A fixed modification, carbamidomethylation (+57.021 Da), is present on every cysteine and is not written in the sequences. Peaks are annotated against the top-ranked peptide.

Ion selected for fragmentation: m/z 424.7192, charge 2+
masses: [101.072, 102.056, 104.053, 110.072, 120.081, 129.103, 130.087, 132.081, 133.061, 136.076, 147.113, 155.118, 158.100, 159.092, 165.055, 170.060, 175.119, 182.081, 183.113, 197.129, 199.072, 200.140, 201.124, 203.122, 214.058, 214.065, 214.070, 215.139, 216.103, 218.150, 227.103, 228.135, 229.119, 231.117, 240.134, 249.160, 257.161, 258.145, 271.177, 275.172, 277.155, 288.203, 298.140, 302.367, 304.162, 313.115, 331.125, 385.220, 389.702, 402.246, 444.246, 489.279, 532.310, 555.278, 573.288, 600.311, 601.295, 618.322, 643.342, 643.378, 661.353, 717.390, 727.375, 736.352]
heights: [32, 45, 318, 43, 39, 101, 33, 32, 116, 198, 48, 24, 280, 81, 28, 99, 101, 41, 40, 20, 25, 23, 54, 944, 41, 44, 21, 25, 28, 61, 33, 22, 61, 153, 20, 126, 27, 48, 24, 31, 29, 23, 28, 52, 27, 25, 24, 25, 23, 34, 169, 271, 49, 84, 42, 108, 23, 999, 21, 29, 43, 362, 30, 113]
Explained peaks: y5 (618.322); a2 (203.122); y6 (717.390); M immonium (104.053); y4 (489.279); b2 (231.117); y5-H2O (600.311); y1 (175.119); internal VE (229.119); internal VE-CO (201.124); E immonium (102.056); y3 (402.246); internal ESN-H2O (313.115); y3-NH3 (385.220); internal ESN (331.125); y2-NH3 (271.177); y2 (288.203); internal NL-CO (200.140); y5-NH3 (601.295); internal NL (228.135)
Top candidate: MVESNLR
Estimated probability: 0.99
Other candidates: none
Elemental formula: C34H61N11O12S; Intensity explained: 59%; Stretches of unproven order: none

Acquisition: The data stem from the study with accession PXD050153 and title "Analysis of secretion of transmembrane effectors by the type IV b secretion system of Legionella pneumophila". Species sampled: Legionella pneumophila. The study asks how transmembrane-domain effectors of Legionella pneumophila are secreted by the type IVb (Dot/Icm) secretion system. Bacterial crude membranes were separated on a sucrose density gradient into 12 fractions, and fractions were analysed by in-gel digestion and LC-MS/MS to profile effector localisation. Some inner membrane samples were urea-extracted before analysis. The digesting enzyme was trypsin. Fragmentation was carried out by HCD, with Q Exactive as the instrument.